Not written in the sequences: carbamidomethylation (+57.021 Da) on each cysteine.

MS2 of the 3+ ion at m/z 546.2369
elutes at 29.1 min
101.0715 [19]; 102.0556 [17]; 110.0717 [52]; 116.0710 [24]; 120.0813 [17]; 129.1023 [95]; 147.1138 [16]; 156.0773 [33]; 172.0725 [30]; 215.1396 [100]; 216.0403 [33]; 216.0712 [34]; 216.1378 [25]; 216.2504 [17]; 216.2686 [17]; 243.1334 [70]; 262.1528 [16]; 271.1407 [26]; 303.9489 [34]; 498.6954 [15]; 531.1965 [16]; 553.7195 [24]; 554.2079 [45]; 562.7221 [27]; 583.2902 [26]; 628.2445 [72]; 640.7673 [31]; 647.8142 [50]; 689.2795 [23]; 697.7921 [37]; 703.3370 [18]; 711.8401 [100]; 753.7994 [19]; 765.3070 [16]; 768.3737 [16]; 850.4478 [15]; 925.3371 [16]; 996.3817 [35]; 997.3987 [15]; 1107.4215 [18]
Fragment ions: 156.0773 (y1), 531.1965 (y5), 628.2445 (y6), 765.3070 (y7), 925.3371 (y8), 996.3817 (y9), 498.6954 (y9++), 562.7221 (y10++), 640.7673 (y12++), 697.7921 (y13++), 243.1334 (b2), 1107.4215 (y10-NH3), 553.7195 (y10-H2O++), 554.2079 (y10-NH3++), 689.2795 (y13-NH3++), 753.7994 (y14-NH3++), 215.1396 (a2), 172.0725 (internal NG), 271.1407 (internal NGV), 101.0715 (immonium Q), 102.0556 (immonium E), 110.0717 (immonium H)
Assignment: IENGVQACHPTGCGH
Reliability: very strong, 99%
Explained intensity: 57%
Observed mass: 1635.689 Da
Specificity: one end was not made by the enzyme
Residues the ladder does not order: I1-E2, G4-V5, T11-G14

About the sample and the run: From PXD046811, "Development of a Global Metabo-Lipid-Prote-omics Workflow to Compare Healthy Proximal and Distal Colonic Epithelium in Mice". In terms of species, the sample is from Mus musculus. Conditions of this sample: genotype: wild type; health: healthy. The peptides come from proteins digested with trypsin. Mass spectrometer: Q Exactive HF-X. Fragmentation method: HCD.